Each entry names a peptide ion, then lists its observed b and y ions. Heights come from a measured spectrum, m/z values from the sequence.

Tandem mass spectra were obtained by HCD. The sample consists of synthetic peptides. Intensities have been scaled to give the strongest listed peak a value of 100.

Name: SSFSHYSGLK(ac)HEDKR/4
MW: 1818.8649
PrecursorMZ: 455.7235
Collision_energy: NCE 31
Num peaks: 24
175.0713 27 b2
175.1190 27 y1
303.2139 84 y2
322.1397 2 b3
342.6748 28 y5^2
355.1506 2 b6^2
418.2408 14 y3
427.7276 17 y6^2
471.2408 82 y11^3
484.2696 7 y7^2
500.2514 77 y12^3
512.7803 22 y8^2
547.2834 39 y4
549.2742 65 y13^3
556.2964 67 y9^2
578.2849 48 y14^3
637.8280 100 y10^2
684.3423 51 y5
706.3575 30 y11^2
749.8735 25 y12^2
854.4479 11 y6
1024.5535 3 y8
1111.5854 12 y9
1274.6488 3 y10

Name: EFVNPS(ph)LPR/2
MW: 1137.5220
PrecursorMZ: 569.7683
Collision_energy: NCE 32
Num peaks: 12
175.1190 18 y1
272.1717 40 y2
277.1183 100 b2
325.1571 51 y5^2
376.1867 15 b3
382.1786 10 y6^2
385.2558 21 y3
552.2542 8 y4
649.3069 14 y5
763.3499 15 y6
862.4183 13 y7
1009.4866 4 y8

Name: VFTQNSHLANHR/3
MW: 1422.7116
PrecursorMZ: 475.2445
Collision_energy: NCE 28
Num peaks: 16
175.1190 6 y1
247.1441 10 b2
312.1779 2 y2
374.2041 3 y6^2
417.7201 3 y7^2
426.2208 4 y3
474.7415 12 y8^2
497.2579 13 y4
538.7709 8 y9^2
589.2947 100 y10^2
590.2933 14 b5
610.3420 10 y5
662.8289 44 y11^2
747.4009 5 y6
834.4329 4 y7
948.4758 6 y8